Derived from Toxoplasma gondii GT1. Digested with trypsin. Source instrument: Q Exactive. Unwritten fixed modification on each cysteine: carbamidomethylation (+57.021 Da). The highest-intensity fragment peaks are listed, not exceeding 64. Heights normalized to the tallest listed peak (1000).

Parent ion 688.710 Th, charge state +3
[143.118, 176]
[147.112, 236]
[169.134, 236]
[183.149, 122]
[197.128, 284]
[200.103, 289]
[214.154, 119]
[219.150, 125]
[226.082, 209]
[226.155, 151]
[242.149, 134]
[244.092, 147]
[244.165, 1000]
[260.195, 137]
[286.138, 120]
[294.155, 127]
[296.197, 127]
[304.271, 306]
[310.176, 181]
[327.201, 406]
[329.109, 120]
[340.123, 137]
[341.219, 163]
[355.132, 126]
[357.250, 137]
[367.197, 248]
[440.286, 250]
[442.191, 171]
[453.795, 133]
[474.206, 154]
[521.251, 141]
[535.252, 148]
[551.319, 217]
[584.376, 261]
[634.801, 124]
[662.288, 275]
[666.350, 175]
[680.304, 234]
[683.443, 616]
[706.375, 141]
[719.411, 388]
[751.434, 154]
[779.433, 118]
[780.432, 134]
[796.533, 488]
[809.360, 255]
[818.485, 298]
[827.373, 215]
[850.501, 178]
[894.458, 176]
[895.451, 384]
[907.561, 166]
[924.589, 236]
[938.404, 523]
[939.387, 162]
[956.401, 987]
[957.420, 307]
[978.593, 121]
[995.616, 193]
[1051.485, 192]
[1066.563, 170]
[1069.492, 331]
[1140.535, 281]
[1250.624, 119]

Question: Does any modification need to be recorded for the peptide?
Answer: Modifications to report: none.

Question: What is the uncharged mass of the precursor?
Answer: 2063.108 Da, i.e. (m/z − 1.00728) × 3.

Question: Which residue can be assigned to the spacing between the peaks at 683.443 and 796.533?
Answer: It works out to 113.090, which fits leucine or isoleucine (L/I) (residue mass 113.084).

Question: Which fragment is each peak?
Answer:
244.165: y2
956.401: b8
683.443: y6
938.404: b8-H2O
796.533: y7
327.201: int LVN
1069.492: b9
200.103: int AQ
1140.535: b10
662.288: b6-H2O
584.376: y5
809.360: b7-H2O
440.286: int LVNL
147.112: y1
924.589: y8
680.304: b6
827.373: b7
995.616: y9
1051.485: b9-H2O
907.561: y8-NH3
341.219: int QLV
939.387: b8-NH3
226.155: y2-H2O
535.252: b9^2
357.250: y3
242.149: int QL
634.801: b11^2
978.593: y9-NH3
286.138: int GDL
214.154: int QL-CO

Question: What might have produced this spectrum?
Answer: EGDLHQFEIAQLVNLLPK
ID confidence: near certain

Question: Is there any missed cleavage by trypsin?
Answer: Count: 0.

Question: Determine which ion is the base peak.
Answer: The signal at m/z 244.165 corresponds to y2, namely the last 2 residues (PK), charge 1+.

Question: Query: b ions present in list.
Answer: b6, b7, b8, b9, b10 and b11.